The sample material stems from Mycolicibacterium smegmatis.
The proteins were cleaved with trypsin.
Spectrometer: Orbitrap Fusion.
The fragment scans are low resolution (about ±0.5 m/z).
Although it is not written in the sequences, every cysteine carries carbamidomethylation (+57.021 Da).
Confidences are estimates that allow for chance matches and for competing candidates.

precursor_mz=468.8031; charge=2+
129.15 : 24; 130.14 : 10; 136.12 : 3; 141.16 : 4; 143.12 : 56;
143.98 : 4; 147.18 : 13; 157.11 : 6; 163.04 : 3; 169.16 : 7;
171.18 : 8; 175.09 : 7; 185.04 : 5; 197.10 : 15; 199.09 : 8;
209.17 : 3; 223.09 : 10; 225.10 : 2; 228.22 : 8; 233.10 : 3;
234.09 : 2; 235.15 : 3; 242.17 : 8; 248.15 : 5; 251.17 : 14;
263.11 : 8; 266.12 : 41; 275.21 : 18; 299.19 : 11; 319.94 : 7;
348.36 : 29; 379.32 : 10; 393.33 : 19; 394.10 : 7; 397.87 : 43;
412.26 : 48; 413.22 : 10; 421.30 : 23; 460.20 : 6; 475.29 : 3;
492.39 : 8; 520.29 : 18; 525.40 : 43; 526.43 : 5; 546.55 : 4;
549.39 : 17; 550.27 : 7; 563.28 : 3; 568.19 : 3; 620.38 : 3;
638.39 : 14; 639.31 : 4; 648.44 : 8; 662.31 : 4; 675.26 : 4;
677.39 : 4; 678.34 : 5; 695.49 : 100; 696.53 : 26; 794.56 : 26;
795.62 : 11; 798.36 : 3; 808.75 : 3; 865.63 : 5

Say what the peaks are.
147.18 -> y1 +K, 275.21 -> y2 +K, 525.40 -> y4 +LH, 638.39 -> y5 +I, 695.49 -> y6 +G, 348.36 -> y6^2, 794.56 -> y7 +V, 397.87 -> y7^2, 865.63 -> y8 +A, 143.12 -> b2 +AA, 242.17 -> b3 +V, 299.19 -> b4 +G, 129.15 -> y1-H2O, 412.26 -> y3 or b5, 526.43 -> y4+i, 639.31 -> y5+i, 696.53 -> y6+i, 795.62 -> y7+i

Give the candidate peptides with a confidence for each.
AAVGILHKK
How sure: confident

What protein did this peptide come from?
Propionyl-CoA carboxylase beta chain (MSMEG_4329, A0R0B6), residues 396 to 404.

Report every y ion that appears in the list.
y1, y2, y4, y5, y6, y7 and y8.

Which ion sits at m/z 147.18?
That's y1 at m/z 147.18, in other words the last residue (K), charge 1+.